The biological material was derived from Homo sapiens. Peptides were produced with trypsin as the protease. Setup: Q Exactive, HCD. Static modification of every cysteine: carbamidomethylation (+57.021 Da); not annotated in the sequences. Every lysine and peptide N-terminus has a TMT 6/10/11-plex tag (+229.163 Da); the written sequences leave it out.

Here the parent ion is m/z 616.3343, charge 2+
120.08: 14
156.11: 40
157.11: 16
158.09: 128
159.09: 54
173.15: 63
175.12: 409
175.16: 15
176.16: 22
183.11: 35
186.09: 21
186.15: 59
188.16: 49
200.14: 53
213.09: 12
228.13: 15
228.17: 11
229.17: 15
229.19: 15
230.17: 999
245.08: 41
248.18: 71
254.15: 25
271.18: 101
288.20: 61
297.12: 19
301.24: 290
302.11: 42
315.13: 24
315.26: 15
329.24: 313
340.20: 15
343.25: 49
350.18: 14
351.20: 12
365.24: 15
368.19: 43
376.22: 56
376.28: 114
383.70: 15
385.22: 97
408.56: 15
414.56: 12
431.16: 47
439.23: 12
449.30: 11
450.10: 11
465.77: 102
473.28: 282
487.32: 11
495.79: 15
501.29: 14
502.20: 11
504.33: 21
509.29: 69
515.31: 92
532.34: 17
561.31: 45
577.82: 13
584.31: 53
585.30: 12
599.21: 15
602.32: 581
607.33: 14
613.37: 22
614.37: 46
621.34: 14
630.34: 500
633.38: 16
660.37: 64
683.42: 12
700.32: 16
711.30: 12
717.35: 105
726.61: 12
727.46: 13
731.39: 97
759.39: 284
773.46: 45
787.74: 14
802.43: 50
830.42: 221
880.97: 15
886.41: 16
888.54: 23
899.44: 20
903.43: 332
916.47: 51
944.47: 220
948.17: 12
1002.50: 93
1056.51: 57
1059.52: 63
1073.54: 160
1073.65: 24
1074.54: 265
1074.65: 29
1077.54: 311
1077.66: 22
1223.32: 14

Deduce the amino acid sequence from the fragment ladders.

The precursor's neutral mass is 1230.654 Da, given m/z 616.3343 and charge 2+.

y ladder, starting at 19.018 for water plus a proton, read from the C-terminus:
y1 175.12: +156.10 = R
y2 288.20: +113.08 = L/I
y4 473.28: +185.08 = perhaps A + N, or G + Q (order unknown)
y5 602.32: +129.04 = E
y6 717.35: +115.03 = D
y7 903.43: +186.08 = W
Delta mass, final y ion to intact peptide (MH+): 328.23 = V with the terminal +229.16

b series | from N-terminus | start H+ (1.007):
b1 329.24: +328.23 = V with the terminal +229.16
b3 630.34: +301.10 = perhaps D + W (order unknown)
b4 759.39: +129.05 = E
b5 830.42: +71.03 = A
b6 944.47: +114.05 = N
What remains between the final b ion and the whole peptide (MH+, less water)? 269.18 = perhaps L/I + R (order unknown)

The peptide assignment is VWDEANLR, for which the calculated mass is 1230.656 Da. The ladders do not distinguish L from I.

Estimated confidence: 0.99
Ion assignments:
  157.11 y1-H2O
  158.09 y1-NH3
  159.09 immonium W
  175.12 y1
  186.09 AN internal
  200.14 NL-CO internal
  228.13 NL internal
  230.17 intact tag
  245.08 DE internal
  271.18 y2-NH3
  288.20 y2
  297.12 EAN-H2O internal
  301.24 a1
  302.11 WD internal
  315.13 EAN internal
  329.24 b1
  385.22 y3-NH3
  431.16 WDE internal
  473.28 y4
  487.32 a2
  502.20 WDEA internal
  584.31 y5-H2O
  585.30 y5-NH3
  602.32 y5
  607.33 p-H2O^2
  630.34 b3
  700.32 y6-NH3
  717.35 y6
  731.39 a4
  759.39 b4
  802.43 a5
  830.42 b5
  886.41 y7-NH3
  903.43 y7
  916.47 a6
  944.47 b6